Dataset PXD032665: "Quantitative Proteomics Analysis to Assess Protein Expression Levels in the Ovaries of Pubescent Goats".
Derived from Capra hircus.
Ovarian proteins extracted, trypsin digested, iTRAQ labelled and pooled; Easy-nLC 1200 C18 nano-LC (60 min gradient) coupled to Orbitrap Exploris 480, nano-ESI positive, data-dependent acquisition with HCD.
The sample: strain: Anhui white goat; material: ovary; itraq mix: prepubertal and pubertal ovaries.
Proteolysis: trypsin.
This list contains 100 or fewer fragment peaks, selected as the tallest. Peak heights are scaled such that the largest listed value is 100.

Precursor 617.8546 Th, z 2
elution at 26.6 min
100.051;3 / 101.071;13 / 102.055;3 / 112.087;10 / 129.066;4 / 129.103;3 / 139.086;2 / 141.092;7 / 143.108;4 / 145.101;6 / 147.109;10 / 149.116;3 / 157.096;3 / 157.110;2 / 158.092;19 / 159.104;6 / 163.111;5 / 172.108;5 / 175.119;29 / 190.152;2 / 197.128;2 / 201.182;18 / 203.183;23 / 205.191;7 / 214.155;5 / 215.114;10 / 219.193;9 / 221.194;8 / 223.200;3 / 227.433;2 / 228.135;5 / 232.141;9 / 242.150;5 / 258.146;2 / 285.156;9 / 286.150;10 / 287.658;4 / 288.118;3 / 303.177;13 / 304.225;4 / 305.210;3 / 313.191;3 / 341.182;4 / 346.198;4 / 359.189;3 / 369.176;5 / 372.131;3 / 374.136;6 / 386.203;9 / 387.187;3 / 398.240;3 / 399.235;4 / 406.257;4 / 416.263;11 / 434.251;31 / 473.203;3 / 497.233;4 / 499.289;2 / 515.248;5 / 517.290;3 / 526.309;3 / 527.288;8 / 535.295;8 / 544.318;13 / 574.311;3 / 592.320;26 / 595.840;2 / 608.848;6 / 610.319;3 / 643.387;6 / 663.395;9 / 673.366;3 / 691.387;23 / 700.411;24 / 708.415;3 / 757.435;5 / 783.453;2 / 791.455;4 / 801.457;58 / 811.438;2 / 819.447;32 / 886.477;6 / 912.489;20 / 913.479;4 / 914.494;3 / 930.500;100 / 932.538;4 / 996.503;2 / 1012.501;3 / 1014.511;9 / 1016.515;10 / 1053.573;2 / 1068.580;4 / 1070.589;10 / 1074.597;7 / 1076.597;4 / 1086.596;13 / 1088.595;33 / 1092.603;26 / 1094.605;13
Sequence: (+304.21)-ETGVQIAGR
Estimated confidence: 99%
Mods: an iTRAQ 8-plex tag on the N-terminus; Protein's organism: Capra hircus; Residues whose order the peaks leave open: none
What each peak is: y1+ at 175.119; y2+ at 232.141; y3+ at 303.177; y4+ at 416.263; y5+ at 544.318; y6+ at 643.387; y7+ at 700.411; y8+ at 801.457; b1+ at 434.251; b2+ at 535.295; b3+ at 592.320; b4+ at 691.387; b5+ at 819.447; b6+ at 932.538; y1-NH3+ at 158.092; y2-NH3+ at 215.114; y3-NH3+ at 286.150; y4-NH3+ at 399.235; y5-NH3+ at 527.288; y8-H2O+ at 783.453; b2-H2O+ at 517.290; b3-H2O+ at 574.311; a1+ at 406.257; a4+ at 663.395; a5+ at 791.455; precursor-H2O++ at 608.848; internal IAG at 242.150; internal TGV at 258.146; internal GVQ at 285.156; internal TGVQ at 386.203; internal GVQI at 398.240; immonium Q at 101.071; immonium E at 102.055; immonium R-NH3 at 112.087; whole tag at 305.210